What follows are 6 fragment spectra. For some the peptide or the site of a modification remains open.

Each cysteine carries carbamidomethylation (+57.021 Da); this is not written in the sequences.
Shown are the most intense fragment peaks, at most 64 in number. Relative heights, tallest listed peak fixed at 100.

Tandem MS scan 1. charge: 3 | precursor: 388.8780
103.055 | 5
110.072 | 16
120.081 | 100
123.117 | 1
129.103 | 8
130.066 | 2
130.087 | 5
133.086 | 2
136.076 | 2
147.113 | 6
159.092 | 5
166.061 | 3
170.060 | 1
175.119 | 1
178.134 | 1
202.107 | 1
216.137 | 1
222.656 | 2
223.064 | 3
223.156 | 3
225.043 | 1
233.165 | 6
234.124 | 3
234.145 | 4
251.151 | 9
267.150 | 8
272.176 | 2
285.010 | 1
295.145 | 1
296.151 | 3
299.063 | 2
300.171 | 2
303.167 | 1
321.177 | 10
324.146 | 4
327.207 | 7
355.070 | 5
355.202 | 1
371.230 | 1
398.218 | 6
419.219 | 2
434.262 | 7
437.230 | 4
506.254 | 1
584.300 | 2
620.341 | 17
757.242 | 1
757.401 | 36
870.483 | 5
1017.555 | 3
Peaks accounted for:
147.113 y1+ +K
234.145 y2+ +S
321.177 y3+ +S
434.262 y4+ +L
620.341 y5+ +W
757.401 y6+ +H
870.483 y7+ +L
1017.555 y8+ +F
295.145 b2+ +FF
129.103 y1-H2O+
130.087 y1-NH3+
216.137 y2-H2O+
303.167 y3-H2O+
267.150 a2+
223.156 int LH-CO
251.151 int LH
272.176 int WL-CO
296.151 int HW-CO
300.171 int WL
324.146 int HW
398.218 int FLH
437.230 int LHW
584.300 int FLHW
110.072 immonium H
120.081 immonium F
159.092 immonium W
Call: FFLHWLSSK [99%]
Mass error: -0.5 ppm
Intensity explained: 83%
Bond coverage: 8 of 8
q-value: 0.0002
Precursor neutral mass: 1163.612 Da
Order not fixed by the main ion series: none

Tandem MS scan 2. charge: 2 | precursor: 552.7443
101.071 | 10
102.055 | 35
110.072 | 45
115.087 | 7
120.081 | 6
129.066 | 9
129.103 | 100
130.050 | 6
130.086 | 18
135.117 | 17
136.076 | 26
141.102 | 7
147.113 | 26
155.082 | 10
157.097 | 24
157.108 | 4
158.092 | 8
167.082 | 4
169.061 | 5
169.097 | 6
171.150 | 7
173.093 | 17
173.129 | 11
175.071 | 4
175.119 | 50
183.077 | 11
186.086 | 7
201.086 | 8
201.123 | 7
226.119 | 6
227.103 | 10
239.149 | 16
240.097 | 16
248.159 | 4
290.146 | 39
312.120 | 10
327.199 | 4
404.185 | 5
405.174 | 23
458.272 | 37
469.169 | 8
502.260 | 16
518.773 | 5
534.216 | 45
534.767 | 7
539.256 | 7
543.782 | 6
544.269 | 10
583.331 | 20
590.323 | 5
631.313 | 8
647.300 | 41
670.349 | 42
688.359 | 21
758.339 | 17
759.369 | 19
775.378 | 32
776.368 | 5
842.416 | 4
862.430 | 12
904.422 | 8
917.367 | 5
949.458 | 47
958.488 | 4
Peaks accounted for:
175.119 y1+ +R
290.146 y2+ +D
405.174 y3+ +D
534.216 y4+ +E
647.300 y5+ +L
201.086 b2+ +EA
157.108 y1-H2O+
158.092 y1-NH3+
758.339 y6-NH3+
183.077 b2-H2O+
312.120 b3-H2O+
102.055 a1+
173.093 a2+
101.071 immonium Q
Call: EAEQLEDDR [99%]
Mass error: +0.9 ppm
Intensity explained: 30%
Bond coverage: 6 of 8
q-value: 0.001
Precursor neutral mass: 1103.474 Da
Order not fixed by the main ion series: E1-A2, E3-Q4

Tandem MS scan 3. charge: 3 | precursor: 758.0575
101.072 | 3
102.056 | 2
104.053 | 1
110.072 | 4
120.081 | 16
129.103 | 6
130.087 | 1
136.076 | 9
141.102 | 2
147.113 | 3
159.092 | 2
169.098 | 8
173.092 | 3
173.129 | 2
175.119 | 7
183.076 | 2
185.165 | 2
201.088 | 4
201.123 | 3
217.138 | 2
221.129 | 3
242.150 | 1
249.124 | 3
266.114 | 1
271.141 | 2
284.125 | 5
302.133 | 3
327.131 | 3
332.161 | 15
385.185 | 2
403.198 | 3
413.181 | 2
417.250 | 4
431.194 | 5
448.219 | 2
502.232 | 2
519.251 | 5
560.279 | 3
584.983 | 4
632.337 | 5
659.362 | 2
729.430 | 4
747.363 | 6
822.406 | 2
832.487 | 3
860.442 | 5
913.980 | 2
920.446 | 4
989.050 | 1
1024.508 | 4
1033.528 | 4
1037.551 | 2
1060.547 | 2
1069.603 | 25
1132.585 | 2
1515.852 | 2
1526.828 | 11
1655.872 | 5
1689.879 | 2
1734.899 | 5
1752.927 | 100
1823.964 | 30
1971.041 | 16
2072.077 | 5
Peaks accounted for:
175.119 y1+ +R
729.430 y7+
1526.828 y14+
1655.872 y15+ +E
1752.927 y16+ +P
1823.964 y17+ +A
1971.041 y18+ +F
2072.077 y19+ +T
201.088 b2+ +EA
302.133 b3+ +T
1734.899 y16-H2O+
183.076 b2-H2O+
284.125 b3-H2O+
431.194 b4-H2O+
502.232 b5-H2O+
102.056 a1+
173.092 a2+
141.102 int AP-CO
169.098 int AP
221.129 int TF-CO
249.124 int TF
101.072 immonium Q
120.081 immonium F
Call: EATFAPEGEVQRIDGELLAAR [90%]
Mass error: +0.5 ppm
Intensity explained: 61%
Bond coverage: 8 of 20
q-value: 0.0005
Protein match: Uncharacterized protein (Tb07.8P12.730, Q57U03)
Precursor neutral mass: 2271.151 Da
Order not fixed by the main ion series: E1-A2, G8-D14, G15-A20

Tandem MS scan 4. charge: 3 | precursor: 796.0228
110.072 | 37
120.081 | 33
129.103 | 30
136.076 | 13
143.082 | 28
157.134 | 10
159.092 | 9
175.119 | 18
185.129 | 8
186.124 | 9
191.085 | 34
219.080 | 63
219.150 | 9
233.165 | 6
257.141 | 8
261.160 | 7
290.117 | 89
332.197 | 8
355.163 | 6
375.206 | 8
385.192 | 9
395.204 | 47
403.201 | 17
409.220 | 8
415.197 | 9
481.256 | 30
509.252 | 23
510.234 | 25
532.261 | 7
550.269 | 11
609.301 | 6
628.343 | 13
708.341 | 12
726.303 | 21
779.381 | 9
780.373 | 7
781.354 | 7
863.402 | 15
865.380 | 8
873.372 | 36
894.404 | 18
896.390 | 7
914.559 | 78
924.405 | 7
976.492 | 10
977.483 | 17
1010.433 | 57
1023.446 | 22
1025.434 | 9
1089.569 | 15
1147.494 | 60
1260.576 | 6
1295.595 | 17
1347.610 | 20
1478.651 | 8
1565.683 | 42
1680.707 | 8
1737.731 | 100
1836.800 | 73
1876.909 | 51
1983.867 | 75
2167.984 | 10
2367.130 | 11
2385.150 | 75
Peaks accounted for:
175.119 y1+ +R
395.204 y3+ +YG
510.234 y4+ +D
726.303 y6+ +TD
873.372 y7+ +F
1010.433 y8+ +H
1147.494 y9+ +H
1260.576 y10+ +I
1347.610 y11+ +S
1478.651 y12+ +M
1565.683 y13+ +S
1680.707 y14+ +D
1737.731 y15+ +G
1836.800 y16+ +V
1983.867 y17+ +F
2167.984 y19+ +AL
219.080 b2+ +SM
290.117 b3+ +A
403.201 b4+ +L
550.269 b5+ +F
385.192 b4-H2O+
532.261 b5-H2O+
191.085 a2+
375.206 a4+
157.134 int AL-CO
185.129 int AL
233.165 int LF-CO
261.160 int LF
332.197 int ALF
110.072 immonium H
120.081 immonium F
136.076 immonium Y
Call: SMALFVGDSMSIHHFTDDYGR [99%]
Mass error: -2.2 ppm
Intensity explained: 62%
Bond coverage: 17 of 20
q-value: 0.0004
Protein match: Amidinotransferase (Tb04.2L9.440, Q581V1)
Precursor neutral mass: 2385.047 Da
Order not fixed by the main ion series: S1-M2, T16-D17, Y19-G20

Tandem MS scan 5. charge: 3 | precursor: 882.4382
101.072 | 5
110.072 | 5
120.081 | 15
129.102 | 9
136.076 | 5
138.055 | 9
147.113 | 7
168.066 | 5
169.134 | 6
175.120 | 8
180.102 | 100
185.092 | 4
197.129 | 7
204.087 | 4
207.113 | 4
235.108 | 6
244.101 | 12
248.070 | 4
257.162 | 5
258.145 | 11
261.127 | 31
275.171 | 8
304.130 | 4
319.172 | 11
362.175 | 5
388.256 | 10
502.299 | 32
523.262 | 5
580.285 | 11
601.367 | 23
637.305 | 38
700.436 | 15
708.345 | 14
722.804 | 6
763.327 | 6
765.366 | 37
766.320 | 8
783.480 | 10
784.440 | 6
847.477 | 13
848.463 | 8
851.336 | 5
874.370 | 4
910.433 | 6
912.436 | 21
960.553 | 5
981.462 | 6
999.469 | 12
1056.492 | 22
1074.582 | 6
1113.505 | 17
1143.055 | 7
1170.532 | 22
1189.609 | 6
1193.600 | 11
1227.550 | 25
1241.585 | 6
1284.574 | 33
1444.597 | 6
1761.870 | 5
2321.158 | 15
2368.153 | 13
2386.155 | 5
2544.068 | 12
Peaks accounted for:
147.113 y1+ +K
275.171 y2+ +Q
388.256 y3+ +L
502.299 y4+ +N
601.367 y5+ +V
700.436 y6+ +V
847.477 y7+ +M(+15.99)
960.553 y8+ +I
1241.585 b12+
129.102 y1-H2O+
257.162 y2-H2O+
258.145 y2-NH3+
101.072 immonium Q
110.072 immonium H
Call: LMTTAAVSHNQSSQDNIM(+15.99)VVNLQK [85%]; alternatively LM(+15.99)TTAAVSHNQSSQDNIMVVNLQK [5%]
Positional isomers that this scan does not fully resolve.
Mass error: -0.8 ppm
Intensity explained: 19%
Bond coverage: 9 of 23
Protein match: Amidinotransferase (Tb04.2L9.440, Q581V1)
Precursor neutral mass: 2644.293 Da
Order not fixed by the main ion series: L1-S12, S13-N16

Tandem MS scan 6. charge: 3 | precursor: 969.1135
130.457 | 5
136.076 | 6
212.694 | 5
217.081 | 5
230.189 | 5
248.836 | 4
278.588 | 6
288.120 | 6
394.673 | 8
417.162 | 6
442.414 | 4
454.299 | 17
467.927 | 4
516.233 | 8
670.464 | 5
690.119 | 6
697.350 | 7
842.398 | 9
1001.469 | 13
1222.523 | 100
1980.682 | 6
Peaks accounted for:
1222.523 y10+
217.081 b2+ +SE
288.120 b3+ +A
417.162 b4+ +E
516.233 b5+ +V
1001.469 b9+
842.398 b16++
136.076 immonium Y
Call: SEAEVVKEEPVSDGNLPSDFDYTYSK [60%]; alternatively another sequence or form [40%]
Precursor neutral mass: 2904.319 Da

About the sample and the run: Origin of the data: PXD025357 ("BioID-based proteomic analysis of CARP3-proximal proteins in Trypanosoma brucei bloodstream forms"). The biological material was derived from Trypanosoma brucei. The proteins were cleaved with trypsin. The data come from Q Exactive. Charge deconvolution was applied to those fragments whose charge was readable.